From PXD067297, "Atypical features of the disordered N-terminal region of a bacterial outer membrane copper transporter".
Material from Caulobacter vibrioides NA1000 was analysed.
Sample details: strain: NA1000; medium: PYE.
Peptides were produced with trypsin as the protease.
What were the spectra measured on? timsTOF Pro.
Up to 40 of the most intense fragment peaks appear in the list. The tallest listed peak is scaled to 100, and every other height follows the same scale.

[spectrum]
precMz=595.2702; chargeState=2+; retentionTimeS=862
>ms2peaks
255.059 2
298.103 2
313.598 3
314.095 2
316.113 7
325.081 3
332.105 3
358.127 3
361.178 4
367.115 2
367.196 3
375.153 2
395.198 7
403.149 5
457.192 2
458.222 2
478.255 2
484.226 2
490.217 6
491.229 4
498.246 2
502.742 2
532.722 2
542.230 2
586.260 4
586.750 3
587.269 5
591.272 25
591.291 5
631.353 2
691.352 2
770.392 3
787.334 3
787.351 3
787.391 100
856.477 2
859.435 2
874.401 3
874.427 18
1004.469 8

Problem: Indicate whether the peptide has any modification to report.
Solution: No modifications to list.

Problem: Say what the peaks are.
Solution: y3+ at 361.18, y4+ at 490.22, y5+ at 591.27, y7+ at 787.39, y8+ at 874.43, b3+ at 316.11, b4+ at 403.15, b3-H2O+ at 298.10, a4+ at 375.15, precursor-H2O++ at 586.26, precursor-NH3++ at 586.75

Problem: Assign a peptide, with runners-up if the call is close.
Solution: ADESPVTEADR, probability 99%

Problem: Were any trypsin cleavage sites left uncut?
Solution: Count: 0.

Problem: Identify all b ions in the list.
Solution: b3 and b4.

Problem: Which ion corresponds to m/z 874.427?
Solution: The signal at m/z 874.427 corresponds to y8+, namely the last 8 residues (SPVTEADR), charge 1+.

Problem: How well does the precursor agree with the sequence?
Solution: Compared with the calculated m/z (595.2702), the error amounts to 0.0 ppm.